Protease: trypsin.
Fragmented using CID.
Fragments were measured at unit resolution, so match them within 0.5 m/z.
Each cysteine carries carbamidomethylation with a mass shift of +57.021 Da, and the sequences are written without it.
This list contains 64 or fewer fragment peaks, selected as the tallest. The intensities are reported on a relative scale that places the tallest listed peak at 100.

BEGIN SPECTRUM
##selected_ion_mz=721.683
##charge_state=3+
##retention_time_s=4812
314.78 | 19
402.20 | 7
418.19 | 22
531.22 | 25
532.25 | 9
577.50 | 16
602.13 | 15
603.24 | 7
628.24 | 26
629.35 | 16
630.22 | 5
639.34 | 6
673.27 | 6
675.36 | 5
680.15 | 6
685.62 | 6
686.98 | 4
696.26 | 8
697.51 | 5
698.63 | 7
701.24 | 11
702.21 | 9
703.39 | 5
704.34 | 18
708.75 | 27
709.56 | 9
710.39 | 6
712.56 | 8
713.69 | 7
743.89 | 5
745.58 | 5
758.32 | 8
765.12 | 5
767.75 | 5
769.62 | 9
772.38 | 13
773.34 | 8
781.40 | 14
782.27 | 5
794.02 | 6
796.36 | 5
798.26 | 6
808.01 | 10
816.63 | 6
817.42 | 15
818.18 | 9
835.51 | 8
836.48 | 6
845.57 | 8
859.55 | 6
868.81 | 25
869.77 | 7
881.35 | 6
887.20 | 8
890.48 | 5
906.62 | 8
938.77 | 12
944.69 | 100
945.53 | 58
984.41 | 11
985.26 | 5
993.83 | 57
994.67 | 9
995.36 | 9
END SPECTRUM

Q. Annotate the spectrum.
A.
mz,ion
531.22,y4
532.25,y4 13C
602.13,y5
603.24,y5 13C
696.26,b11 2+
701.24,y6
758.32,b6
772.38,y7
773.34,y7 13C
781.40,b13 2+
808.01,b14-H2O 2+
881.35,b15 2+
887.20,b7 or y8
938.77,b16 2+
995.36,b17 2+

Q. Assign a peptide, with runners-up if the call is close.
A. {"EHYLNTEEFIDAVAENLR": "secure, 99%"}

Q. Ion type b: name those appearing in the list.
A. b6, b11, b13, b15, b16 and b17.

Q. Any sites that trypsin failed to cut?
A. No.

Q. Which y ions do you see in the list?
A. y4, y5, y6 and y7.